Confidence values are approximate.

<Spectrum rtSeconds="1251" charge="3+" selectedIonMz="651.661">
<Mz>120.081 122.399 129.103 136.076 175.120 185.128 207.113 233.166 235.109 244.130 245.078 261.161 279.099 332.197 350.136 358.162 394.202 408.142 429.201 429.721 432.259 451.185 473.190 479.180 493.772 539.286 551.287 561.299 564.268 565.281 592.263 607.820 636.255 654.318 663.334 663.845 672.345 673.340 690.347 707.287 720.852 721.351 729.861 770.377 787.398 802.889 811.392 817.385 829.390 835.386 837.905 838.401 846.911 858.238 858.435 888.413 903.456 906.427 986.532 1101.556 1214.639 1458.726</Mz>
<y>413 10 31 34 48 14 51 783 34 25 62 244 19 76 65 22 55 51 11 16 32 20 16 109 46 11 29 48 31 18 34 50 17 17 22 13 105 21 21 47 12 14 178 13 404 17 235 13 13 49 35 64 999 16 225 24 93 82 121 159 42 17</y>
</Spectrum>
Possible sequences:
1. FIAYDEIDKAPEEKER - 99%
Molecular formula: C87H133N21O30 | Theoretical neutral mass: 1951.9527 Da | Explained intensity: 92% | Bond coverage: 14 of 15 | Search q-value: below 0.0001 | Taxon: Nitratidesulfovibrio vulgaris | Precursor neutral mass: 1951.961 Da | Order not fixed by the main ion series: K14-E15
Assignments: 120.081 (F immonium), 136.076 (Y immonium), 175.120 (y1), 185.128 (int. IA), 207.113 (int. AY-CO), 233.166 (a2), 235.109 (int. AY), 244.130 (int. DK), 245.078 (int. DE), 261.161 (b2), 279.099 (int. YD), 332.197 (b3), 350.136 (int. AYD), 358.162 (int. DEI), 394.202 (y6 2+), 408.142 (int. YDE), 429.721 (y7 2+), 432.259 (y3), 473.190 (int. DEID), 479.180 (int. AYDE), 493.772 (y8 2+), 551.287 (y9 2+), 561.299 (y4), 607.820 (y10 2+), 663.334 (y11-H2O 2+), 672.345 (y11 2+), 690.347 (y5), 720.852 (y12-H2O 2+), 721.351 (y12-NH3 2+), 729.861 (y12 2+), 770.377 (y6-NH3), 787.398 (y6), 802.889 (y13-NH3 2+), 811.392 (y13 2+), 837.905 (y14-H2O 2+), 838.401 (y14-NH3 2+), 846.911 (y14 2+), 858.435 (y7), 903.456 (y15 2+), 986.532 (y8), 1101.556 (y9), 1214.639 (y10), 1458.726 (y12)

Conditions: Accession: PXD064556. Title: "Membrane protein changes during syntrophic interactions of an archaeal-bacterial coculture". The study's record names Nitratidesulfovibrio vulgaris str. Hildenborough and Methanococcus maripaludis S2. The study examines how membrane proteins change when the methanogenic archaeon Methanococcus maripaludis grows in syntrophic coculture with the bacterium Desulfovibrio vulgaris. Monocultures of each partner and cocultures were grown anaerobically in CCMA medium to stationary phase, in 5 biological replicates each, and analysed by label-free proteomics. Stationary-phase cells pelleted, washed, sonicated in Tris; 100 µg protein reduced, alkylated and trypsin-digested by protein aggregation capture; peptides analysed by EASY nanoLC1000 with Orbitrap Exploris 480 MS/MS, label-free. Experimental condition: material: whole cells; medium: CCMA medium, anaerobic, 37 °C; time: stationary phase. Protease for the digest: trypsin. Fragmentation by HCD; spectra measured on Orbitrap Exploris 480.